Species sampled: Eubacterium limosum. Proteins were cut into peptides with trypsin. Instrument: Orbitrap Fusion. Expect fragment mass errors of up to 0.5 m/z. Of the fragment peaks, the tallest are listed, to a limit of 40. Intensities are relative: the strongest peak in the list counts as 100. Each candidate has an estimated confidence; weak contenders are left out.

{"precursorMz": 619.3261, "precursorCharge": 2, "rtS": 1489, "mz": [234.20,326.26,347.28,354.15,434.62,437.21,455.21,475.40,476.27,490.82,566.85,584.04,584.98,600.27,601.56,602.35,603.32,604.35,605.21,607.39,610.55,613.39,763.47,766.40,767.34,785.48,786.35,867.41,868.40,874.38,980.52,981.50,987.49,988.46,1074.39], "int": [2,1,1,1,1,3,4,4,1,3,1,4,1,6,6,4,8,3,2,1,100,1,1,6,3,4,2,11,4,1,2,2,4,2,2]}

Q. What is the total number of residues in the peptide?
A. The peptide has 10 residues.

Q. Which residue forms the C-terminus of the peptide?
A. Lysine (K).

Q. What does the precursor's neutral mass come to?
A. Using (m/z − 1.00728) × 2, the mass is 1236.638 Da.

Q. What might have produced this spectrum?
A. QEITYQQLSK (0.99)

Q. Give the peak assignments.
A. 354.15 [b3-17], 455.21 [b4-17], 475.40 [y4], 476.27 [y4 M+1], 490.82 [y8^2+], 603.32 [y5], 604.35 [y5 M+1], 610.55 [p-18^2+], 766.40 [y6], 767.34 [y6 M+1], 867.41 [y7], 868.40 [y7 M+1], 980.52 [y8], 987.49 [b8-17], 988.46 [b8-17 M+1]

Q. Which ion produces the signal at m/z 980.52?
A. You are looking at y8 at m/z 980.52, which corresponds to the last 8 residues (ITYQQLSK), charge 1+.

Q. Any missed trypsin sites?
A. Missed cleavages: none.

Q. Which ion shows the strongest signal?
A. m/z 610.55: p-18^2+, the whole peptide after loss of water.

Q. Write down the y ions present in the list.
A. y4, y5, y6, y7 and y8.